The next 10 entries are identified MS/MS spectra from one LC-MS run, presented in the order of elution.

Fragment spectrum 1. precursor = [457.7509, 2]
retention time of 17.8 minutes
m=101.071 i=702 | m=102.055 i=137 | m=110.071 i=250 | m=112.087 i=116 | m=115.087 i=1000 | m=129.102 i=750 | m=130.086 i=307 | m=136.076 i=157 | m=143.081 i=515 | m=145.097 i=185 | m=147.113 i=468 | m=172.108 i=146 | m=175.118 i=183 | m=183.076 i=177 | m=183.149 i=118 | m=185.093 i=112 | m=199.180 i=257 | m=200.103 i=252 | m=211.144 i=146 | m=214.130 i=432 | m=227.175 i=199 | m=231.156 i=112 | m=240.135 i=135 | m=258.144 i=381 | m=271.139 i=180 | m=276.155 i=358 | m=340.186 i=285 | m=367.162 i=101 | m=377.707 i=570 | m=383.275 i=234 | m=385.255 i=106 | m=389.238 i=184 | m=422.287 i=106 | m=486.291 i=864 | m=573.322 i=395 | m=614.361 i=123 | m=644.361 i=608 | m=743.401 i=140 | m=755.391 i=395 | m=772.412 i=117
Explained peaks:
101.071 imm Q
102.055 imm E
115.087 a2
129.102 y1-H2O
130.086 y1-NH3
143.081 b2
147.113 y1
172.108 AQ-CO internal
183.149 PL-CO internal
185.093 SP internal
200.103 AQ internal
211.144 PL internal
258.144 y2-H2O
271.139 b3
276.155 y2
340.186 PLE internal
377.707 y7-H2O²⁺
389.238 y3
486.291 y4
573.322 y5
644.361 y6
755.391 y7-NH3
772.412 y7
Suggested sequence: AAQASPLEK (secure, 99%)
Modified residues: none
Chemical formula: C39H67N11O14

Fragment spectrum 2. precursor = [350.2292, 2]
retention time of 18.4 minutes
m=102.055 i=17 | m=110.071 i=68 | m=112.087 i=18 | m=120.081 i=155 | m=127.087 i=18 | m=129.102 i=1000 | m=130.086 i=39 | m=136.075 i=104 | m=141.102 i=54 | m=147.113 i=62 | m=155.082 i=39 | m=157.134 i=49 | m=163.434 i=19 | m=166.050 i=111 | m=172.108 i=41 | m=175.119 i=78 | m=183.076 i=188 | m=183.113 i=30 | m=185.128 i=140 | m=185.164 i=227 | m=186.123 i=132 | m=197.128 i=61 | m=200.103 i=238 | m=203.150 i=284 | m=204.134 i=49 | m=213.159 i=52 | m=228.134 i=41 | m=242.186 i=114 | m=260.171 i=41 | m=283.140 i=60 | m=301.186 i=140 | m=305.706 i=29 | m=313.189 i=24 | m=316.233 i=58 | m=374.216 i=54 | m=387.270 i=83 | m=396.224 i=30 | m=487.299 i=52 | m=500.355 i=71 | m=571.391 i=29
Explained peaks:
129.102 y1-H2O
130.086 y1-NH3
147.113 y1
183.113 b2-NH3
186.123 y2-H2O
204.134 y2
Suggested sequence: KAKPAGK (probable, 85%)
Modified residues: none
Chemical formula: C31H58N10O8

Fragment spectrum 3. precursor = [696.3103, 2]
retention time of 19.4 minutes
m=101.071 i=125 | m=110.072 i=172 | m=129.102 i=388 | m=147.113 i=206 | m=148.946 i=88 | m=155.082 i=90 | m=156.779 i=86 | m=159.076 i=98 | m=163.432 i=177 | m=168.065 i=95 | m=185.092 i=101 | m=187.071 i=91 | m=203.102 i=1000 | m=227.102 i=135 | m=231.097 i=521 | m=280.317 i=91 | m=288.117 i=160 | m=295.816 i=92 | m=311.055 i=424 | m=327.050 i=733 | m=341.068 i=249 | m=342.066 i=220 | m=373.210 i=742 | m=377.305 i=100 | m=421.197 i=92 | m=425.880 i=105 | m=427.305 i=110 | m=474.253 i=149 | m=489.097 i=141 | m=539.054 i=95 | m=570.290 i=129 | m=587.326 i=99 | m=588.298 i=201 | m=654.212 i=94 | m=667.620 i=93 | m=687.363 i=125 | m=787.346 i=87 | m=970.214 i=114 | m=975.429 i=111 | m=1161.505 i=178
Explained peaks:
129.102 y1-H2O
147.113 y1
159.076 EG-CO internal
187.071 EG internal
203.102 a2
227.102 PE internal
231.097 b2
288.117 b3
373.210 y3
474.253 y4
570.290 y5-H2O
588.298 y5
687.363 y6
1161.505 y10
Suggested sequence: TEGENC[+71.0371]VNTPEK (probable, 90%)

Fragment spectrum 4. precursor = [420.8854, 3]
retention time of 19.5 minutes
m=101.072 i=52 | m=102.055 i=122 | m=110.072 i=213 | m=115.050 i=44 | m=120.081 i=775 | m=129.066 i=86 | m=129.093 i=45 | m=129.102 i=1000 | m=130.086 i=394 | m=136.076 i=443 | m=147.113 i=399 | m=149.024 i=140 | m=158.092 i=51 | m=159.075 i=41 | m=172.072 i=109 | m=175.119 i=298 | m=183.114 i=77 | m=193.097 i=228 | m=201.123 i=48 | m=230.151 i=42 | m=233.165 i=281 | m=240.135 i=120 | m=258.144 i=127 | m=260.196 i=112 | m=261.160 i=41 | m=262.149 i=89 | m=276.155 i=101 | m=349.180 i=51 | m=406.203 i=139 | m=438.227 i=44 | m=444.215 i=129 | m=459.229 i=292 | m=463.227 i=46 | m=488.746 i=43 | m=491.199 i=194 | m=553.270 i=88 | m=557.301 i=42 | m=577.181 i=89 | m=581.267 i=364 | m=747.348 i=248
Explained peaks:
102.055 imm E
129.102 y1-H2O
130.086 y1-NH3
147.113 y1
258.144 y2-H2O
276.155 y2
438.227 y8²⁺
488.746 y9²⁺
557.301 y5-H2O
747.348 y7
Suggested sequence: IGNTKGDDALEK (probable, 90%)
Modified residues: none
Chemical formula: C52H89N15O21

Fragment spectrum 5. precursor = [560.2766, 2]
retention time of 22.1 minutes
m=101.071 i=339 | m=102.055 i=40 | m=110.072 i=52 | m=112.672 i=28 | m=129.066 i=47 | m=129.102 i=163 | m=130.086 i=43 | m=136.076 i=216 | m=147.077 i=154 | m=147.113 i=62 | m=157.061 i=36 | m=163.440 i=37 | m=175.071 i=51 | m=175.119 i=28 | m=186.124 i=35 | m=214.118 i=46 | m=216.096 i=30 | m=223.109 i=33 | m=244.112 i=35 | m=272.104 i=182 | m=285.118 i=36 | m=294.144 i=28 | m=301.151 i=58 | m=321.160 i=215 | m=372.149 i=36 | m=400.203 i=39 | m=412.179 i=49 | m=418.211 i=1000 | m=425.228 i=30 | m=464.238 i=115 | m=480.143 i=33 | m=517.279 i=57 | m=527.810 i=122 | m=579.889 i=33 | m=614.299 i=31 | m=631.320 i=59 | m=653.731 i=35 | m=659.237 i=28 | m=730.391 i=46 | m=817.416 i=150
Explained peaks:
101.071 imm Q
129.102 y1-H2O
130.086 y1-NH3
147.077 a2
147.113 y1
157.061 b2-H2O
175.071 b2
186.124 VN-CO internal
214.118 VN internal
216.096 SQ internal
244.112 PC[+71.0371]-CO internal
272.104 PC[+71.0371] internal
285.118 b3-H2O
301.151 SVN internal
321.160 y2
372.149 b4-H2O
400.203 y3-H2O
418.211 y3
464.238 y8-H2O²⁺
517.279 y4
614.299 y5-NH3
631.320 y5
730.391 y6
817.416 y7
Suggested sequence: SSQSVNVPC[+71.0371]K (probable, 90%)

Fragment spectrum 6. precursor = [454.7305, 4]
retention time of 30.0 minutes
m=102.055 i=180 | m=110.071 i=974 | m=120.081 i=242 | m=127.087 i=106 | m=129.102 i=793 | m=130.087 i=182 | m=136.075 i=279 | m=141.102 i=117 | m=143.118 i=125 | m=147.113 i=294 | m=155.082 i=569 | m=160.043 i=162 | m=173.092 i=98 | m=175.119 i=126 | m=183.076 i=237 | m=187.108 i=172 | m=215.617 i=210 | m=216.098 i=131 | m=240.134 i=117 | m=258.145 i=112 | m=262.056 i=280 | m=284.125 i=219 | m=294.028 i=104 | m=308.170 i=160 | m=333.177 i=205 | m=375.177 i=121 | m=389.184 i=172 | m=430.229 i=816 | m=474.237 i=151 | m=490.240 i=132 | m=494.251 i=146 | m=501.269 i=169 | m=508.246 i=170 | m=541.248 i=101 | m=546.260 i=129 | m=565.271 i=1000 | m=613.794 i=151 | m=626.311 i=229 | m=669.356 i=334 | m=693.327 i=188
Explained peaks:
102.055 a1
110.071 imm H
127.087 PG-CO internal
129.102 y1-H2O
130.087 y1-NH3
147.113 y1
155.082 PG internal
173.092 a2
183.076 b2-H2O
215.617 y4²⁺
240.134 PAA internal
258.145 y2-H2O
284.125 PGE internal
308.170 GLH internal
333.177 y3
430.229 y4
490.240 b5-H2O
501.269 y5
508.246 b5
546.260 y11-NH3²⁺
565.271 b11-H2O²⁺
613.794 b12-H2O²⁺
669.356 y7
Suggested sequence: EAGLHVTTSHNPAAPGEK (probable, 90%)
Modified residues: none
Chemical formula: C77H122N24O27

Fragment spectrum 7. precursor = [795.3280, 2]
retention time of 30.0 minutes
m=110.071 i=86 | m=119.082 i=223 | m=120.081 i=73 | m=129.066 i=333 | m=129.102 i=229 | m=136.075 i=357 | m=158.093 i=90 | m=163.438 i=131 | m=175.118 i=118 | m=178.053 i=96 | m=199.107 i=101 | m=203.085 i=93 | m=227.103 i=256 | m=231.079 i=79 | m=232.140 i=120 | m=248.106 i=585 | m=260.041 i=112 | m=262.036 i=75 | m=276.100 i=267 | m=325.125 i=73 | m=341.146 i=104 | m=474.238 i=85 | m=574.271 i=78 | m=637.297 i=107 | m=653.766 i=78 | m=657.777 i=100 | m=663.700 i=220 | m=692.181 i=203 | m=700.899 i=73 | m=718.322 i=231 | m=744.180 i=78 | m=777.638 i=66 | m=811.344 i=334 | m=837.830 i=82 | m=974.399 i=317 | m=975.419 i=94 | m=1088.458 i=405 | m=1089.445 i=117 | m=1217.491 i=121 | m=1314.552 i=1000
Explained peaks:
136.075 imm Y
158.093 y1-NH3
175.118 y1
199.107 PE-CO internal
227.103 PE internal
232.140 y2
248.106 a2
276.100 b2
341.146 PEN internal
474.238 y4
637.297 y5
657.777 y10²⁺
811.344 y6
974.399 y7
1088.458 y8
1217.491 y9
1314.552 y10
Suggested sequence: TC[+71.0371]PENYC[+71.0371]YNQGR (probable, 90%)

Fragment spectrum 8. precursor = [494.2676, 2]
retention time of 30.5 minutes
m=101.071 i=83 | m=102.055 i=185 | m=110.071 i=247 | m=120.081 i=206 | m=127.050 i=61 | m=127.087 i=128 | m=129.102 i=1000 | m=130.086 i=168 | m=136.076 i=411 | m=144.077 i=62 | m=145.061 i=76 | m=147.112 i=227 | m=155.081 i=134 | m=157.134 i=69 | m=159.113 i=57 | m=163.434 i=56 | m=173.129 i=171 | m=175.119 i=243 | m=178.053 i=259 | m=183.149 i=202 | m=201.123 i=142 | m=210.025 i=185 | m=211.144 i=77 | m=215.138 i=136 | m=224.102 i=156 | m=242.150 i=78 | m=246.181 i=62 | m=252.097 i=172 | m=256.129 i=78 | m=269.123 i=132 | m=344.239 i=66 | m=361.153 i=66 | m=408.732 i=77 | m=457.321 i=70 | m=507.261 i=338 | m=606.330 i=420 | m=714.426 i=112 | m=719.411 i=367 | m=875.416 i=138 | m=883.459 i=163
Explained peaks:
129.102 y1-H2O
130.086 y1-NH3
144.077 a2
147.112 y1
246.181 y2
252.097 b3-NH3
269.123 b3
361.153 VSC[+71.0371] internal
408.732 y7²⁺
507.261 y4
606.330 y5
719.411 y6
Suggested sequence: NGPLVSC[+71.0371]VK (probable, 90%)

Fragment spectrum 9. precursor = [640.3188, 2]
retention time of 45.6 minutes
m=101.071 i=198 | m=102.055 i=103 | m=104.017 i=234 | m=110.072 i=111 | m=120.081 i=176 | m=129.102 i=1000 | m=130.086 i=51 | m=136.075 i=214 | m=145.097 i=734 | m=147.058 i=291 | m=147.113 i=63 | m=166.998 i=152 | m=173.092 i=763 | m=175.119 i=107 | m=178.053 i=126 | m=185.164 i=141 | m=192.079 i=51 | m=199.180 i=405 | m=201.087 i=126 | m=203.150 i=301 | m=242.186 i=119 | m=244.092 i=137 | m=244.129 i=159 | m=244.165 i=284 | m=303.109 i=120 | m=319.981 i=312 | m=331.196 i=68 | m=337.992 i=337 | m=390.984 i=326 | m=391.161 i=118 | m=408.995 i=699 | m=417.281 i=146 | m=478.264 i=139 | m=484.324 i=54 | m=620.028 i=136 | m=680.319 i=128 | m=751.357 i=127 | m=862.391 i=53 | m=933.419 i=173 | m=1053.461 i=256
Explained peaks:
101.071 imm Q
120.081 imm F
129.102 y1-H2O
130.086 y1-NH3
147.113 y1
199.180 a2
244.165 y2
331.196 y3
478.264 y4
680.319 y6
751.357 y7
862.391 y8-NH3
1053.461 y9
Suggested sequence: LIC[+71.0371]QASDFSPK (probable, 90%)

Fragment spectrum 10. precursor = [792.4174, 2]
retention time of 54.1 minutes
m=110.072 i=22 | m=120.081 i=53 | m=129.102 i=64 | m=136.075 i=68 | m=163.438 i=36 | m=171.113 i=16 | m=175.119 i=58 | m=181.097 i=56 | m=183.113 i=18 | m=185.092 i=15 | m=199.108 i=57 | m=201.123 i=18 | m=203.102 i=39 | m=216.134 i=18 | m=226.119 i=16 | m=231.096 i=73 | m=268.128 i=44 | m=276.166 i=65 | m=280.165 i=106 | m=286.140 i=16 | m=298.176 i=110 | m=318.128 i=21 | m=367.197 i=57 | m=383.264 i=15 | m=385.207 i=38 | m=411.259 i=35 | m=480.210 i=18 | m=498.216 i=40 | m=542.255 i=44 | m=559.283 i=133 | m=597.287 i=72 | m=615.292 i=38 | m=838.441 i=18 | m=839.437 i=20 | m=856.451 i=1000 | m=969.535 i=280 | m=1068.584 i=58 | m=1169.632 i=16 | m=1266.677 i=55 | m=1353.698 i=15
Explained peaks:
171.113 PT-CO internal
175.119 y1
181.097 PT-H2O internal
183.113 TV-H2O internal
185.092 SP internal
199.108 PT internal
201.123 TV internal
203.102 a2
231.096 b2
268.128 SPT-H2O internal
276.166 y2
280.165 PTV-H2O internal
286.140 SPT internal
298.176 PTV internal
318.128 b3
385.207 SPTV internal
411.259 PTVI internal
498.216 b5-H2O
542.255 y5-NH3
559.283 y5
597.287 b6-H2O
615.292 b6
838.441 y8-H2O
856.451 y8
969.535 y9
Suggested sequence: TESPTVIPTVPGETR (secure, 99%)
Modified residues: none
Chemical formula: C68H114N18O25

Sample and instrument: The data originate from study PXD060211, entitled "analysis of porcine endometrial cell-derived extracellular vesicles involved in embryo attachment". The sample analysed here came from Sus scrofa domesticus. Proteolysis: trypsin. The mass spectrometer used for acquisition was Q Exactive.